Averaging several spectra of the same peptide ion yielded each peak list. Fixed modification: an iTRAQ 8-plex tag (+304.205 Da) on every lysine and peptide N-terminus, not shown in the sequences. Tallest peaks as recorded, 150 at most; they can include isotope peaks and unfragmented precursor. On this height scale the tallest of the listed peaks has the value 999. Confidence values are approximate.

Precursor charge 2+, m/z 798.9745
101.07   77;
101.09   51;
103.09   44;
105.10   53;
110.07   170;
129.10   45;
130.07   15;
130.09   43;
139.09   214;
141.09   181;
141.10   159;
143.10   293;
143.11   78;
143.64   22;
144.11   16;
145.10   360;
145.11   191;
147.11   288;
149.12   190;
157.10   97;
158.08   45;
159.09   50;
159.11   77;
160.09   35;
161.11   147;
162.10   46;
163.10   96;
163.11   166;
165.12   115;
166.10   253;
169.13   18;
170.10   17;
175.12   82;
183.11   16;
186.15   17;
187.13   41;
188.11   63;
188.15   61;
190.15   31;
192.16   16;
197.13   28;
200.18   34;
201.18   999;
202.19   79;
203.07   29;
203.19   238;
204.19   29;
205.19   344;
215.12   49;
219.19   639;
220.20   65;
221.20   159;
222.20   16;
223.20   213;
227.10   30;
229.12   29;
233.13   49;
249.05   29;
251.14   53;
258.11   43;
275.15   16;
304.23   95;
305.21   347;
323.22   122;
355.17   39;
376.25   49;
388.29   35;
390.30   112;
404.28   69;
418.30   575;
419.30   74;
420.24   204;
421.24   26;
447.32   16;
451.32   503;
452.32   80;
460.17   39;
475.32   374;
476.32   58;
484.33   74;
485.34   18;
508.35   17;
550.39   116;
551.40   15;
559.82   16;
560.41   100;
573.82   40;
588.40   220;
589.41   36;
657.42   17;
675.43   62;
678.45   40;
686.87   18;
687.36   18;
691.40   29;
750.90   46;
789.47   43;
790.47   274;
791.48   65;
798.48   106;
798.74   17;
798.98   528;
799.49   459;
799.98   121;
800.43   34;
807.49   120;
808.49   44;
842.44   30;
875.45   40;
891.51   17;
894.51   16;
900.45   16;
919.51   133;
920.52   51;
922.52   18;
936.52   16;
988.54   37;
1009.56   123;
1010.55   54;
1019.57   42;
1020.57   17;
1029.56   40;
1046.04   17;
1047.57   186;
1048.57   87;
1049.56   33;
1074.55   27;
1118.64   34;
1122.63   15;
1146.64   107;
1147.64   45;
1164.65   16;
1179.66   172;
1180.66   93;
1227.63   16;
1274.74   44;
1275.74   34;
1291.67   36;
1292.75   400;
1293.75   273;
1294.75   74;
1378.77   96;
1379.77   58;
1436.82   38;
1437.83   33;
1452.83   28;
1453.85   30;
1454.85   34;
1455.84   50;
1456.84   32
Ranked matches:
1) LGISDEQVK, probability 99%
Modified residues: only the fixed ones
Molecular formula: C56[13C]14H121N17[15N]2O22
Theoretical neutral mass: 1595.9344 Da
Explained intensity: 38%
Bond coverage: 8 of 8
Source protein: Periplasmic chaperone PpiD (ppiD, P0ADY1)
Position in protein: 110-118
Matched peaks:
- y1, 451.32
- y2, 550.39
- y3, 678.45
- y4, 807.49
- y5, 922.52
- y6, 1009.56
- y7, 1122.63
- y8, 1179.66
- b1, 418.30
- b2, 475.32
- b3, 588.40
- b4, 675.43
- b5, 790.47
- b6, 919.51
- b7, 1047.57
- b8, 1146.64
- y4-H2O, 789.47
- b4-H2O, 657.42
- b7-H2O, 1029.56
- a1, 390.30
- a2, 447.32
- a3, 560.41
- a6, 891.51
- a7, 1019.57
- a8, 1118.64
- p++, 798.98
- internal SDEQ, 460.17
- Q immonium, 101.07
- cleaved tag, 305.21
- b1 isotope, 419.30
- y1 isotope, 452.32
- b2 isotope, 476.32
- y2 isotope, 551.40
- b3 isotope, 589.41
- b5 isotope, 791.48
- p++ isotope, 799.49
- p++ 2nd isotope, 799.98
- y4 isotope, 808.49
- b6 isotope, 920.52
- y6 isotope, 1010.55
- a7 isotope, 1020.57
- b7 isotope, 1048.57
- b7 2nd isotope, 1049.56
- b8 isotope, 1147.64
- y8 isotope, 1180.66

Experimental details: Derived from Escherichia coli. Fragment ions were generated by HCD.